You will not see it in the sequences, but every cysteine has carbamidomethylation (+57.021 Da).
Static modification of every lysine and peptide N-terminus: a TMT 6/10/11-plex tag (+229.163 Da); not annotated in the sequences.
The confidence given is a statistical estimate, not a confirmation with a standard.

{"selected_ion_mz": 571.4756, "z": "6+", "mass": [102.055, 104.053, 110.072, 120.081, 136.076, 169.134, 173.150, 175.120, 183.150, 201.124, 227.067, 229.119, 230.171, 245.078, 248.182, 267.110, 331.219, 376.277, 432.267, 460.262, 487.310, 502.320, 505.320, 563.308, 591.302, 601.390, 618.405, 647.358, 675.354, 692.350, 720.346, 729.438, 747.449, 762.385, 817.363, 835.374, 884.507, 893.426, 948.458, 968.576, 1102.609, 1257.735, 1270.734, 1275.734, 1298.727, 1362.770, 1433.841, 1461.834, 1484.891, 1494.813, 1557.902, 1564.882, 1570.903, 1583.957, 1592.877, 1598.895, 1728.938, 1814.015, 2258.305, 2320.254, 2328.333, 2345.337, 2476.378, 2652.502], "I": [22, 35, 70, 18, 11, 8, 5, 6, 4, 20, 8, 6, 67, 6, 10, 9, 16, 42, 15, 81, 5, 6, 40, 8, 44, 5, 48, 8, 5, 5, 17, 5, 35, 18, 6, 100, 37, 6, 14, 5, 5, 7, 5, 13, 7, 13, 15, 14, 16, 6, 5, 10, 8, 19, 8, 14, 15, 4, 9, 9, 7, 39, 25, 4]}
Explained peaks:
- 835.374: b5
- 460.262: b2
- 110.072: imm H
- 230.171: intact tag
- 618.405: y3
- 591.302: b3
- 376.277: y1
- 505.320: y2
- 2345.337: y15
- 884.507: y5
- 747.449: y4
- 104.053: imm M
- 2476.378: y16
- 102.055: imm E
- 201.124: internal DL-CO
- 1583.957: y10
- 720.346: b4
- 331.219: b1
- 1484.891: y9
- 432.267: a2
- 948.458: b6
- 267.110: internal HE
- 2258.305: y14
- 563.308: a3
- 647.358: internal SSKD
- 227.067: internal ED-H2O
- 229.119: internal DL
- 502.320: internal GKS
- 245.078: internal ED
- 817.363: b5-H2O
- 692.350: a4
- 487.310: y2-H2O
- 729.438: y4-H2O
- 601.390: internal VGKS
- 675.354: internal SKDD
- 1814.015: y12
Assignment: TEMEDLMSSKDDVGKSVHELEK
Confidence: secure
Mods: only the fixed ones
Elemental formula: C135[13C]16H251N31[15N]4O49S2
Theoretical neutral mass: 3422.8084 Da
Matched intensity: 78%
Bond coverage: 16 of 21
Precursor neutral mass: 3422.810 Da
Order not fixed by the main ion series: S9-K10, G14-V17

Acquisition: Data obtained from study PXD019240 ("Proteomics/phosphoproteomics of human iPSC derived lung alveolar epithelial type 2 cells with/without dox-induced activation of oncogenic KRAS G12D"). Derived from Homo sapiens. The sample: strain: iPSC line with NKX2-1 GFP and SFTPC tdTomato reporters; material: iPSC-derived alveolar epithelial type 2 cells; genotype: doxycycline-inducible KRAS G12D in AAVS1; extract: whole proteome; tmt mix: doxycycline vs vehicle. The protease here was trypsin. The peptides were measured on Q Exactive HF-X. These are deconvoluted peaks, so an ion of higher charge, the precursor included, can appear at its 1+ m/z.